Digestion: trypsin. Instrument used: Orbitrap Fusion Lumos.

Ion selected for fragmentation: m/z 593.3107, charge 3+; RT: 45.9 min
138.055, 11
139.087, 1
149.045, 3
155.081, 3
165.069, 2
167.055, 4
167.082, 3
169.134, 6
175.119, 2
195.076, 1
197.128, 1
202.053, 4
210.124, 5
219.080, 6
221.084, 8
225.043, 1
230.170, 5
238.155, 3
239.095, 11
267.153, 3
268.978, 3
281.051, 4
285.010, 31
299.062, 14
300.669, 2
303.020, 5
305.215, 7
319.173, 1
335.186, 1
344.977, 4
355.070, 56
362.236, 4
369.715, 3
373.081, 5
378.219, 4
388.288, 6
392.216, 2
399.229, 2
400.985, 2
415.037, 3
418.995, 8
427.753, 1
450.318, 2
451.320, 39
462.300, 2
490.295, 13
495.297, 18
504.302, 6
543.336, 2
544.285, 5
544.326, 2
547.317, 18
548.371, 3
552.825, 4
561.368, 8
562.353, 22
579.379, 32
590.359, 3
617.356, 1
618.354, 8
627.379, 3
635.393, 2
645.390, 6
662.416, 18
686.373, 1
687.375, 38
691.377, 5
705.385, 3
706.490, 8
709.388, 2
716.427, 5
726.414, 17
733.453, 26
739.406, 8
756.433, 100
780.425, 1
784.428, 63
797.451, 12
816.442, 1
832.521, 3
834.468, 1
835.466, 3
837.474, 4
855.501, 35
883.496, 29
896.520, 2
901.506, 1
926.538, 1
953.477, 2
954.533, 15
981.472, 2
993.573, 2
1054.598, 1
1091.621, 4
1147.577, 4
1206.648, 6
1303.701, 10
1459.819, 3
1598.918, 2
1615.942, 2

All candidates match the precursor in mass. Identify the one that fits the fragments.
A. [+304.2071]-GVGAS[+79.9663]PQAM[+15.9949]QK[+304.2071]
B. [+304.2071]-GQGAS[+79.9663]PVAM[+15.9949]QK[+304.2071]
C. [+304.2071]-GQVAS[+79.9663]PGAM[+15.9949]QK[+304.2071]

B ([+304.2071]-GQGAS[+79.9663]PVAM[+15.9949]QK[+304.2071]). Number of matched b and y ions: 7 for A, 12 for B and 8 for C.

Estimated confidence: high
Peak annotations: {"784.428": "b(6)-H3PO4", "451.320": "y(1)", "687.375": "b(5)-H3PO4", "579.379": "y(2)", "883.496": "b(7)-H3PO4", "733.453": "y(4)-CH4SO", "562.353": "y(2)-NH3", "547.317": "b(3)", "662.416": "y(3)-CH4SO", "726.414": "y(3)", "954.533": "b(8)-H3PO4", "490.295": "b(2)", "797.451": "y(4)", "618.354": "b(4)", "561.368": "y(2)-H2O", "305.215": "intact tag", "362.236": "b(1)", "590.359": "a(4)", "832.521": "y(5)-CH4SO", "709.388": "y(3)-NH3", "981.472": "b(7)", "399.229": "y(4)(2+)", "953.477": "a(7)", "462.300": "a(2)", "993.573": "y(6)", "896.520": "y(5)", "780.425": "y(4)-NH3"}